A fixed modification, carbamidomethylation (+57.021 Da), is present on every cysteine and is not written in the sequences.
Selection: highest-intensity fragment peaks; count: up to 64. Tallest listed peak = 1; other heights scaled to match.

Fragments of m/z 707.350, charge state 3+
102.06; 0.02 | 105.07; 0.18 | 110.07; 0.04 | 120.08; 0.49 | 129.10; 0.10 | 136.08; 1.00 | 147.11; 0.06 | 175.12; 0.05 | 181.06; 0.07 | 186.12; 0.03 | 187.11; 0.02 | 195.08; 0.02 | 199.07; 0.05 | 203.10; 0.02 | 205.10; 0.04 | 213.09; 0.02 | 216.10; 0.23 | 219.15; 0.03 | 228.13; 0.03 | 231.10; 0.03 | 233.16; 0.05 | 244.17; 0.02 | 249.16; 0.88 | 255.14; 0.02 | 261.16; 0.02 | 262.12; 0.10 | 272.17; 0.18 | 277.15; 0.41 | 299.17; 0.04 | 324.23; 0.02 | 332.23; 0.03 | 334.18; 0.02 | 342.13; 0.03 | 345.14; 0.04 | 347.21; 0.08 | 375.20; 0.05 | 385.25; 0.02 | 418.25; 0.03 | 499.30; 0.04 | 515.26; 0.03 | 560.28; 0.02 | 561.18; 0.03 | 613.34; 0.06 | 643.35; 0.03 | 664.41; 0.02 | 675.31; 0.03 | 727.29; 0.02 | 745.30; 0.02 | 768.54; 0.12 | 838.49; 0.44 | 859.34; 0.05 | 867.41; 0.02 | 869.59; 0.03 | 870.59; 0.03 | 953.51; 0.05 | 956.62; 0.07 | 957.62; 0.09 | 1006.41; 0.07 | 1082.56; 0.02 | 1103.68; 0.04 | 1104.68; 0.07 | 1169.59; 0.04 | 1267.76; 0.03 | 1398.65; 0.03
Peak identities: 175.12 y1+; 272.17 y2+; 385.25 y3+; 499.30 y4+; 613.34 y5+; 838.49 y7+; 953.51 y8+; 1082.56 y9+; 1169.59 y10+; 1398.65 y12+; 277.15 b2+; 255.14 y2-NH3+; 249.16 a2+; 205.10 int. FG; 213.09 int. DP; 228.13 int. NI; 233.16 int. LF-CO; 261.16 int. LF; 262.12 int. FGG; 299.17 int. LAN; 342.13 int. EDP; 375.20 int. LFGG; 102.06 immonium E; 120.08 immonium F; 136.08 immonium Y
Putative peptide: YLFGGLANDSEDPKNNIPR - 0.99
Modified residues: none | Molecular formula: C93H142N26O31 | Monoisotopic mass: 2119.0334 Da | Intensity explained: 68% | Source protein: Host cell factor 1 (HCFC1, P51610) | Measured neutral mass: 2119.028 Da | Residues the ladder does not order: Y1-L2, F3-A7, N8-D9, P13-K14

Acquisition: Derived from Homo sapiens. The sample: clinical group: histologically normal; time: adult; material: B cells; extract: basic reversed-phase peptide fractionation; method: basic reversed-phase fractionation, LTQ Orbitrap Velos; fraction: 12. MS2 fragmentation method: HCD.